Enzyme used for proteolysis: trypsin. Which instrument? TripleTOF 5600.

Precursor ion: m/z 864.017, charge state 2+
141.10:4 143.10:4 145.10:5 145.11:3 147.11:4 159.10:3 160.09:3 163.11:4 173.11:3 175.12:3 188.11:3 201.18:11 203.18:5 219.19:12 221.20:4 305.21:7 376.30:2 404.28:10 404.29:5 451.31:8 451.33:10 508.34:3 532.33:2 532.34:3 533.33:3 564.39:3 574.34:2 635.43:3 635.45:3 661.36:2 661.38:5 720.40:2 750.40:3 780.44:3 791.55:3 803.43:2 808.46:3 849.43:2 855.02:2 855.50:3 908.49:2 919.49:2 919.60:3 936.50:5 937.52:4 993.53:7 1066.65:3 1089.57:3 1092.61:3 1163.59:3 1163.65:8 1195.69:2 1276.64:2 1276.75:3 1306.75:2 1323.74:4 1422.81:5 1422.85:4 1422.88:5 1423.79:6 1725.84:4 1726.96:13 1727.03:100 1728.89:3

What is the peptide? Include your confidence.
(+304.21)-VQEFQGVAIK(+304.21)
Estimated probability: 0.99

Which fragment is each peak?
y3 635.45, y6 919.60, y7 1066.65, y8 1195.69, y9 1323.74, b1 404.28, b2 532.34, b3 661.38, b4 808.46, b5 936.50, b6 993.53, b7 1092.61, b8 1163.65, y9-NH3 1306.75, b5-NH3 919.49, p-H2O(2+) 855.02, p-NH3(2+) 855.50, p 1727.03, cleaved tag 305.21

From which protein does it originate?
RCC1-like domain-containing protein (Ahy_B03g063750, A0A444ZXX3), residues 161 to 170 (not unique: other genes encoding it, 1).

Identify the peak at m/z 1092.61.
The ion observed at m/z 1092.61 is b7. It represents the first 7 residues (VQEFQGV), charge 1+.

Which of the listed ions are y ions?
y3, y6, y7, y8 and y9.

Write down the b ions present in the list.
b1, b2, b3, b4, b5, b6, b7 and b8.